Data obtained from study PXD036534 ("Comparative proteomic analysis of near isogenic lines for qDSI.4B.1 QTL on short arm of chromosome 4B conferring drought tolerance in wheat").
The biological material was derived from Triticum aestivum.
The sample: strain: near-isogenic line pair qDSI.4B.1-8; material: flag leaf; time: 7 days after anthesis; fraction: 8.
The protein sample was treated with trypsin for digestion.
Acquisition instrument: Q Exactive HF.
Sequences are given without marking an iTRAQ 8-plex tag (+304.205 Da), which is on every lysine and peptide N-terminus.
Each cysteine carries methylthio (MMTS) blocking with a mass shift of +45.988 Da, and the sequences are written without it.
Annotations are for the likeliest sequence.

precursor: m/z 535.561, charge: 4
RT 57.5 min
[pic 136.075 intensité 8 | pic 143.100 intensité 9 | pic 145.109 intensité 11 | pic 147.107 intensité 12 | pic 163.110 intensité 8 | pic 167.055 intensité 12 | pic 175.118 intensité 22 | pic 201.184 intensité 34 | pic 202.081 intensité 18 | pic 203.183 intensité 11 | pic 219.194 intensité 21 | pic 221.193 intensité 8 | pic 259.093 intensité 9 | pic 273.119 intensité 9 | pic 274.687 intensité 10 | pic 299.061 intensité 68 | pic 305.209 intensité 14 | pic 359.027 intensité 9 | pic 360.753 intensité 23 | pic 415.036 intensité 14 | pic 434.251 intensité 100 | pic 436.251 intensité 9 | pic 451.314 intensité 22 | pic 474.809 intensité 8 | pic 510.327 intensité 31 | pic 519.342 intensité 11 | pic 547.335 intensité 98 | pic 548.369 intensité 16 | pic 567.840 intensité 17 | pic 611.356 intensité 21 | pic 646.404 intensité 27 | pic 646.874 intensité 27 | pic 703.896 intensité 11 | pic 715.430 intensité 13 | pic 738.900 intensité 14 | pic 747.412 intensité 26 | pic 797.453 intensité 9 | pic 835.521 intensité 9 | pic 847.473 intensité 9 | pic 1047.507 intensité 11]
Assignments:
- y1, 175.118
- y3^2, 360.753
- y4, 835.521
- y5^2, 474.809
- y6^2, 510.327
- y7^2, 567.840
- y8^2, 611.356
- y9^2, 646.874
- y10^2, 703.896
- y11^2, 747.412
- b1, 434.251
- b2, 547.335
- b3, 646.404
- b5, 847.473
- y11-NH3^2, 738.900
- b4-H2O, 715.430
- a2, 519.342
- internal SN, 202.081
- internal SNA, 273.119
- whole tag, 305.209
Top hit: ELVSNASDALDKLR - almost certain
Mods: only the fixed ones
Molecular formula: C78[13C]14H159N25[15N]2O30
Monoisotopic mass: 2138.2157 Da
Cleavages seen: 12 of 13
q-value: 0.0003